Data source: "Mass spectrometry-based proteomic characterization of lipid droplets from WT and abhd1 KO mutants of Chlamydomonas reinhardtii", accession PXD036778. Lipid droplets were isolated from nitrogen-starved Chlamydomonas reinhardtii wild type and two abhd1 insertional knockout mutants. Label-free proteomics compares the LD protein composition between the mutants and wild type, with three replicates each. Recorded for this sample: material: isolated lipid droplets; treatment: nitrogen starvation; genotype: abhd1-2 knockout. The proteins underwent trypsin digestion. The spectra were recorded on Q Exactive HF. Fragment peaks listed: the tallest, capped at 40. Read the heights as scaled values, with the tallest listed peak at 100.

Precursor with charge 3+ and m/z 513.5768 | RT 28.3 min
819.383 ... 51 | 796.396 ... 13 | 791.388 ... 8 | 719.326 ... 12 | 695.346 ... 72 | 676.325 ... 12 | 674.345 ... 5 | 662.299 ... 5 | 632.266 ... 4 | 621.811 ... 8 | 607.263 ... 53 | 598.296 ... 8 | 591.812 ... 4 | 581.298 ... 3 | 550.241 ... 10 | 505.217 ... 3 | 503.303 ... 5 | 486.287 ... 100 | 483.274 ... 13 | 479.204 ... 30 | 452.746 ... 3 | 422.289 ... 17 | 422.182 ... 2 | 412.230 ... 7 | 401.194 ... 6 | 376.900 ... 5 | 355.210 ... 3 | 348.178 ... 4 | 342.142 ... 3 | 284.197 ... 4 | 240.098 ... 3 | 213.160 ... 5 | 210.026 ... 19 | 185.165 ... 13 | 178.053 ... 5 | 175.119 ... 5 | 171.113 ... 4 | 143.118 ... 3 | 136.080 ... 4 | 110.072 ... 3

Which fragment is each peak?
- 175.119: y1+
- 422.182: y3+
- 479.204: y4+
- 550.241: y5+
- 607.263: y6+
- 505.217: b4+
- 819.383: b8+
- 791.388: a8+

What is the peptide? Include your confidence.
1. TSC[+57.0215]RLSGGLGAGSC[+57.0215]R [confident]